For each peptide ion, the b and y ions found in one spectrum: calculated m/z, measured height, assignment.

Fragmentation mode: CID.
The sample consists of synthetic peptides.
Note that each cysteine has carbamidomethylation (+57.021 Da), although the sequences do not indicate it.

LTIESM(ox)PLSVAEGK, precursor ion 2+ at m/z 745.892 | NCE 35
mz:215.139 ab:1 "b2"
mz:328.223 ab:2 "b3"
mz:333.177 ab:3 "y3"
mz:404.214 ab:16 "y4"
mz:457.266 ab:8 "b4"
mz:503.282 ab:9 "y5"
mz:517.763 ab:3 "y10^2"
mz:544.298 ab:4 "b5"
mz:582.284 ab:2 "y11^2"
mz:590.314 ab:22 "y6"
mz:638.826 ab:44 "y12^2"
mz:689.350 ab:6 "y13^2"
mz:691.333 ab:18 "b6"
mz:703.398 ab:3 "y7"
mz:800.451 ab:100 "y8"
mz:901.470 ab:8 "b8"
mz:947.487 ab:21 "y9"
mz:988.502 ab:4 "b9"
mz:1034.519 ab:48 "y10"
mz:1087.570 ab:5 "b10"
mz:1158.608 ab:2 "b11"
mz:1163.561 ab:26 "y11"
mz:1276.645 ab:7 "y12"
mz:1287.650 ab:8 "b12"

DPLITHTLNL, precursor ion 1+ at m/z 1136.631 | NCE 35
mz:540.303 ab:2 "b5"
mz:597.336 ab:9 "y5"
mz:677.362 ab:7 "b6"
mz:698.383 ab:15 "y6"
mz:778.409 ab:20 "b7"
mz:811.467 ab:8 "y7"
mz:891.493 ab:26 "b8"
mz:924.551 ab:5 "y8"
mz:1005.536 ab:46 "b9"
mz:1021.604 ab:100 "y9"

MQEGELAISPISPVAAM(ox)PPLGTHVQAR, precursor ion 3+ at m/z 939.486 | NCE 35
mz:374.215 ab:1 "y3"
mz:389.149 ab:1 "b3"
mz:538.304 ab:11 "y10^2"
mz:575.213 ab:2 "b5"
mz:610.342 ab:2 "y5"
mz:611.822 ab:5 "y11^2"
mz:682.859 ab:2 "y13^2"
mz:688.297 ab:5 "b6"
mz:759.334 ab:10 "b7"
mz:768.411 ab:2 "y7"
mz:780.919 ab:10 "y15^2"
mz:824.435 ab:7 "y16^2"
mz:872.418 ab:26 "b8"
mz:880.977 ab:2 "y17^2"
mz:929.504 ab:38 "y18^2"
mz:959.450 ab:6 "b9"
mz:973.020 ab:100 "y19^2"
mz:978.548 ab:2 "y9"
mz:1029.562 ab:57 "y20^2"
mz:1056.503 ab:2 "b10"
mz:1065.080 ab:49 "y21^2"
mz:1075.601 ab:16 "y10"
mz:1121.622 ab:21 "y22^2"
mz:1169.587 ab:2 "b11"
mz:1186.144 ab:4 "y23^2"
mz:1214.655 ab:11 "y24^2"
mz:1222.636 ab:3 "y11"
mz:1256.619 ab:2 "b12"
mz:1279.176 ab:18 "y25^2"
mz:1321.669 ab:2 "b26^2"
mz:1364.710 ab:1 "y13"
mz:1741.850 ab:2 "b17"

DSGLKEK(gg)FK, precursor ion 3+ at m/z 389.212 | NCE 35
mz:147.113 ab:5 "y1"
mz:203.066 ab:11 "b2"
mz:251.137 ab:1 "b5^2"
mz:260.088 ab:4 "b3"
mz:268.663 ab:2 "y3^2"
mz:294.181 ab:8 "y2"
mz:315.658 ab:4 "b6^2"
mz:333.184 ab:3 "y4^2"
mz:373.172 ab:7 "b4"
mz:397.232 ab:7 "y5^2"
mz:436.727 ab:3 "b7^2"
mz:453.774 ab:12 "y6^2"
mz:482.285 ab:100 "y7^2"
mz:501.267 ab:4 "b5"
mz:510.261 ab:3 "b8^2"
mz:525.801 ab:26 "y8^2"
mz:536.319 ab:1 "y3"
mz:665.362 ab:3 "y4"

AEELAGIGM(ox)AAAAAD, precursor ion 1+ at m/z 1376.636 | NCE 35
mz:489.230 ab:2 "y6"
mz:636.266 ab:2 "y7"
mz:684.356 ab:4 "b7"
mz:693.287 ab:11 "y8"
mz:741.378 ab:3 "b8"
mz:806.371 ab:3 "y9"
mz:863.393 ab:16 "y10"
mz:888.413 ab:7 "b9"
mz:934.430 ab:9 "y11"
mz:959.450 ab:11 "b10"
mz:1030.487 ab:28 "b11"
mz:1047.514 ab:4 "y12"
mz:1101.525 ab:57 "b12"
mz:1172.562 ab:93 "b13"
mz:1176.557 ab:3 "y13"
mz:1243.599 ab:100 "b14"

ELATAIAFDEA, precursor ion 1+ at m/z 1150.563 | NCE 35
mz:481.193 ab:2 "y4"
mz:486.256 ab:8 "b5"
mz:552.230 ab:6 "y5"
mz:599.340 ab:29 "b6"
mz:665.314 ab:17 "y6"
mz:670.377 ab:29 "b7"
mz:736.351 ab:6 "y7"
mz:817.445 ab:35 "b8"
mz:837.399 ab:14 "y8"
mz:908.436 ab:12 "y9"
mz:932.472 ab:46 "b9"
mz:1061.515 ab:100 "b10"

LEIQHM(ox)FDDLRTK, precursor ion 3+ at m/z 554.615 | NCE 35
mz:243.134 ab:16 "b2"
mz:259.176 ab:5 "y4^2"
mz:316.690 ab:5 "y5^2"
mz:356.218 ab:2 "b3"
mz:404.262 ab:2 "y3"
mz:447.738 ab:2 "y7^2"
mz:484.277 ab:3 "b4"
mz:515.737 ab:4 "b8^2"
mz:517.346 ab:12 "y4"
mz:521.255 ab:5 "y8^2"
mz:573.250 ab:1 "b9^2"
mz:589.785 ab:18 "y9^2"
mz:621.336 ab:2 "b5"
mz:632.373 ab:5 "y5"
mz:653.814 ab:11 "y10^2"
mz:707.843 ab:2 "b11^2"
mz:710.356 ab:100 "y11^2"
mz:747.400 ab:3 "y6"
mz:758.367 ab:2 "b12^2"
mz:768.371 ab:4 "b6"
mz:774.877 ab:19 "y12^2"
mz:894.468 ab:1 "y7"
mz:1030.466 ab:2 "b8"
mz:1145.493 ab:1 "b9"

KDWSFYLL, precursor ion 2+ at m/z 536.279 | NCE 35
mz:245.186 ab:17 "y2"
mz:408.249 ab:16 "y3"
mz:414.190 ab:5 "b6^2"
mz:430.208 ab:5 "b3"
mz:470.732 ab:43 "b7^2"
mz:517.241 ab:6 "b4"
mz:555.318 ab:5 "y4"
mz:642.350 ab:4 "y5"
mz:664.309 ab:22 "b5"
mz:827.372 ab:53 "b6"
mz:828.429 ab:24 "y6"
mz:940.456 ab:100 "b7"

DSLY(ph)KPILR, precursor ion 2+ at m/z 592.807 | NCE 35
mz:175.119 ab:6 "y1"
mz:203.066 ab:2 "b2"
mz:288.203 ab:38 "y2"
mz:316.150 ab:3 "b3"
mz:401.287 ab:2 "y3"
mz:435.236 ab:32 "y6^2"
mz:491.778 ab:50 "y7^2"
mz:498.340 ab:59 "y4"
mz:535.294 ab:100 "y8^2"
mz:559.180 ab:19 "b4"
mz:626.435 ab:28 "y5"
mz:687.275 ab:2 "b5"
mz:869.464 ab:43 "y6"
mz:897.412 ab:30 "b7"
mz:982.549 ab:5 "y7"
mz:1010.496 ab:15 "b8"

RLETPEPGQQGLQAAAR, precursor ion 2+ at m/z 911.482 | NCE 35
mz:270.192 ab:2 "b2"
mz:388.230 ab:2 "y4"
mz:399.235 ab:14 "b3"
mz:500.283 ab:7 "b4"
mz:516.289 ab:2 "y5"
mz:548.797 ab:5 "y11^2"
mz:597.336 ab:4 "b5"
mz:629.373 ab:2 "y6"
mz:653.841 ab:1 "b12^2"
mz:686.394 ab:4 "y7"
mz:712.368 ab:1 "y14^2"
mz:717.870 ab:2 "b13^2"
mz:726.378 ab:77 "b6"
mz:753.389 ab:4 "b14^2"
mz:788.908 ab:3 "b15^2"
mz:814.453 ab:3 "y8"
mz:823.431 ab:1 "b7"
mz:824.426 ab:2 "b16^2"
mz:880.452 ab:14 "b8"
mz:942.512 ab:3 "y9"
mz:999.533 ab:2 "y10"
mz:1008.511 ab:6 "b9"
mz:1096.586 ab:100 "y11"
mz:1136.569 ab:6 "b10"
mz:1193.591 ab:4 "b11"
mz:1306.675 ab:6 "b12"
mz:1322.681 ab:23 "y13"
mz:1423.729 ab:18 "y14"
mz:1434.734 ab:4 "b13"
mz:1505.771 ab:3 "b14"
mz:1552.771 ab:3 "y15"
mz:1576.808 ab:2 "b15"
mz:1647.845 ab:12 "b16"
mz:1665.855 ab:7 "y16"

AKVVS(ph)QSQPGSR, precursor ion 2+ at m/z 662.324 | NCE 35
mz:200.139 ab:3 "b2"
mz:262.151 ab:2 "y2"
mz:299.208 ab:7 "b3"
mz:319.172 ab:2 "y3"
mz:380.191 ab:3 "y7^2"
mz:398.276 ab:9 "b4"
mz:416.225 ab:100 "y4"
mz:544.284 ab:7 "y5"
mz:562.758 ab:1 "y10^2"
mz:565.275 ab:2 "b5"
mz:575.269 ab:3 "b11^2"
mz:626.806 ab:5 "y11^2"
mz:631.316 ab:16 "y6"
mz:693.333 ab:2 "b6"
mz:759.374 ab:10 "y7"
mz:780.365 ab:2 "b7"
mz:908.424 ab:31 "b8"
mz:926.373 ab:10 "y8"
mz:1025.441 ab:4 "y9"
mz:1124.510 ab:4 "y10"
mz:1149.530 ab:2 "b11"

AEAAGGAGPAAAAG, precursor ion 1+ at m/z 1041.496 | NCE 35
mz:457.241 ab:11 "y6"
mz:514.262 ab:20 "y7"
mz:528.241 ab:3 "b7"
mz:585.299 ab:8 "y8"
mz:642.321 ab:8 "y9"
mz:682.315 ab:5 "b9"
mz:699.342 ab:15 "y10"
mz:753.353 ab:24 "b10"
mz:770.379 ab:11 "y11"
mz:824.390 ab:63 "b11"
mz:895.427 ab:99 "b12"
mz:966.464 ab:100 "b13"

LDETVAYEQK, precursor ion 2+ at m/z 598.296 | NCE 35
mz:229.118 ab:13 "b2"
mz:275.171 ab:10 "y2"
mz:358.161 ab:9 "b3"
mz:369.195 ab:2 "y6^2"
mz:404.214 ab:18 "y3"
mz:459.209 ab:11 "b4"
mz:484.240 ab:4 "y8^2"
mz:541.754 ab:8 "y9^2"
mz:558.277 ab:37 "b5"
mz:567.277 ab:42 "y4"
mz:629.314 ab:14 "b6"
mz:638.314 ab:100 "y5"
mz:737.383 ab:28 "y6"
mz:792.377 ab:11 "b7"
mz:838.430 ab:23 "y7"
mz:921.420 ab:10 "b8"
mz:967.473 ab:23 "y8"
mz:1049.479 ab:6 "b9"
mz:1082.500 ab:4 "y9"